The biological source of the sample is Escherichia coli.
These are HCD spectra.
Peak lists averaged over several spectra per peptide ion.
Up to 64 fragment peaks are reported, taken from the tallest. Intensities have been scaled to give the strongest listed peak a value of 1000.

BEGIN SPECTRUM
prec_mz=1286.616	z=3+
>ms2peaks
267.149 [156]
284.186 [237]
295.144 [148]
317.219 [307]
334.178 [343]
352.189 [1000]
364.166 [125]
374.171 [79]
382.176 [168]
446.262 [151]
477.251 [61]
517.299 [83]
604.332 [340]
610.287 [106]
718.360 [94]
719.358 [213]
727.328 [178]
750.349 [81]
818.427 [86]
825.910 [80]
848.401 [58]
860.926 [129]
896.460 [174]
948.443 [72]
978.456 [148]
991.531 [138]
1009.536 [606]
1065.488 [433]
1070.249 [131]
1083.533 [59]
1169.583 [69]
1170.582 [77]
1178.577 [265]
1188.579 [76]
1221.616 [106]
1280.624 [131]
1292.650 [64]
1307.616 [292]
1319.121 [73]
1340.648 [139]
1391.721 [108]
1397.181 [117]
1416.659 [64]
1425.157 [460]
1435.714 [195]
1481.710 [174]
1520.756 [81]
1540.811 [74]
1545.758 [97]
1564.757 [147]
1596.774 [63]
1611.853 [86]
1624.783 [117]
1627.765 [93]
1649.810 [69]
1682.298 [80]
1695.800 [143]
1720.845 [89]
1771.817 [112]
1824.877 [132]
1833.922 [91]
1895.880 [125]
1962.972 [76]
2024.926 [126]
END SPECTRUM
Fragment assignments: 317.219 y3; 446.262 y4; 517.299 y5; 604.332 y6; 719.358 y7; 818.427 y8; 978.456 y9; 1065.488 y10; 1178.577 y11; 1307.616 y12; 1435.714 y13; 718.360 y13^2; 1564.757 y14; 1695.800 y15; 848.401 y15^2; 1895.880 y17; 948.443 y17^2; 2024.926 y18; 1319.121 y24^2; 1425.157 y26^2; 1481.710 y27^2; 1545.758 y28^2; 1624.783 y30^2; 1682.298 y31^2; 1188.579 y33^3; 295.144 b2; 382.176 b3; 610.287 b5; 896.460 b8; 1009.536 b9; 1221.616 b11; 1292.650 b12; 1391.721 b13; 1520.756 b14; 1649.810 b15; 1720.845 b16; 860.926 b16^2; 1833.922 b17; 1962.972 b18; 1340.648 b24^2; 1397.181 b25^2; 1627.765 b29^2; 364.166 b3-18; 477.251 b4-18; 750.349 b7-18; 991.531 b9-18; 267.149 a2; 1280.624 precursor-18^3
Best hit: FFSIDGTKLPDAVEEAIEAEMEKEISC[+57.0215]VDSAELGK
Probability: 0.99
Modifications: carbamidomethylation on C27 | Molecular formula: C167H265N39O61S2 | Calculated monoisotopic mass: 3856.8275 Da | Bonds covered: 28 of 34 | From protein: Phosphoglucosamine mutase (glmM, P31120) | Protein positions: 113-147 | Residues the ladder does not order: G6-T7, P10-D11, A19-E20, L33-K35